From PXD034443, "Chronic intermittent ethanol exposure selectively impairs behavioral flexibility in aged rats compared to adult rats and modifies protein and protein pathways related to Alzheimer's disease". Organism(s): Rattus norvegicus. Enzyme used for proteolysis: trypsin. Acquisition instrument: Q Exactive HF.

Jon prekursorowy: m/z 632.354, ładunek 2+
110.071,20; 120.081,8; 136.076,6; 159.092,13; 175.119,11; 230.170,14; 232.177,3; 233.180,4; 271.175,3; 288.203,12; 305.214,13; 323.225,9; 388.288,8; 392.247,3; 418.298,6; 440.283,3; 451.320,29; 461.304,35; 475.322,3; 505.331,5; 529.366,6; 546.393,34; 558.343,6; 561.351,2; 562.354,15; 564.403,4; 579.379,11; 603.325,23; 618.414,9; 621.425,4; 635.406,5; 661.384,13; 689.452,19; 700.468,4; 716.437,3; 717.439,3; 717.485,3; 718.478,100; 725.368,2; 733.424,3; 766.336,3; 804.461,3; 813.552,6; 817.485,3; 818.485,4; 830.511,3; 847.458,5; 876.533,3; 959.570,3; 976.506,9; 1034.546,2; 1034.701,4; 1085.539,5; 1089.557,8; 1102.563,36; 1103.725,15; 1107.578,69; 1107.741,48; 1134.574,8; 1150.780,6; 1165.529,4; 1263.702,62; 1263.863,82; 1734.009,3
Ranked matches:
1) [+304.2071]-LQDWELR (0.90)
PTMs: a TMTpro tag on the N-terminus
Molecular formula: C51[13C]7H91N13[15N]2O16
Backbone bonds with an ion: 5 of 6
From protein: Tyrosine-protein kinase Fer (Fer, P09760)
Protein's organism: Rattus norvegicus
Order not shown by the fragments: Q2-D3
Peak identities:
p+: 1263.702
y4+: 603.325
tag ion: 305.214
Imm-W: 159.092
b3+: 661.384
y2+: 288.203
y1+: 175.119
b5+: 976.506
b1+: 418.298
b4+: 847.458
y2-NH3+: 271.175
Probably mixed in: [+304.2071]-SILAWTVTHQK[+304.2071] [z=3] - y1+ 451.320, b2+ 505.331, y2+ 579.379, b3+ 618.414, b4+ 689.452, y3+ 716.437, y4+ 817.485